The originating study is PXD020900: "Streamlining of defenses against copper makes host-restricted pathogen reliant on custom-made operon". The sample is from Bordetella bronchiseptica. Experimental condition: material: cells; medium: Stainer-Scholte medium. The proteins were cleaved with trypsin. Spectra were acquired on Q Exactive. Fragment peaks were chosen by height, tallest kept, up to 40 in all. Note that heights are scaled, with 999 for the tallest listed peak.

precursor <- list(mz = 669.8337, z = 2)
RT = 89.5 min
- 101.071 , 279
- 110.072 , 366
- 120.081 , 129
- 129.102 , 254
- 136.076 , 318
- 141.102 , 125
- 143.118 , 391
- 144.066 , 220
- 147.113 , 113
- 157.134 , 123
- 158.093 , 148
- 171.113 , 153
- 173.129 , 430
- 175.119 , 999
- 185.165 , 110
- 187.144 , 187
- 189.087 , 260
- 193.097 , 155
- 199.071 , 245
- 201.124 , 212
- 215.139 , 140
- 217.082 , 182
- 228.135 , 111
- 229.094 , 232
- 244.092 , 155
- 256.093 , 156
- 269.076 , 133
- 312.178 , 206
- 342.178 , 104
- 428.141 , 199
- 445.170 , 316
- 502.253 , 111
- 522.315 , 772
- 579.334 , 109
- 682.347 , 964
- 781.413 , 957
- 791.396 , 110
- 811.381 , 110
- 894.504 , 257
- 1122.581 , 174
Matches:
  DTGGNIVC(cam)PLHR (0.99)
Mods: carbamidomethylation on C8
Elemental formula: C55H91N19O18S
Explained intensity: 62%
Protein: Putrescine 2-hydroxylase (put2H, A0A0H3LKV3)
Position in protein: 155-166
Measured neutral mass: 1337.653 Da
Peak assignments:
- 175.119: y1
- 312.178: y2
- 522.315: y4
- 682.347: y5
- 781.413: y6
- 894.504: y7
- 1122.581: y10
- 217.082: b2
- 445.170: b5
- 158.093: y1-NH3
- 199.071: b2-H2O
- 256.093: b3-H2O
- 428.141: b5-NH3
- 189.087: a2
- 228.135: internal NI
- 229.094: internal GGN
- 342.178: internal GGNI
- 110.072: immonium H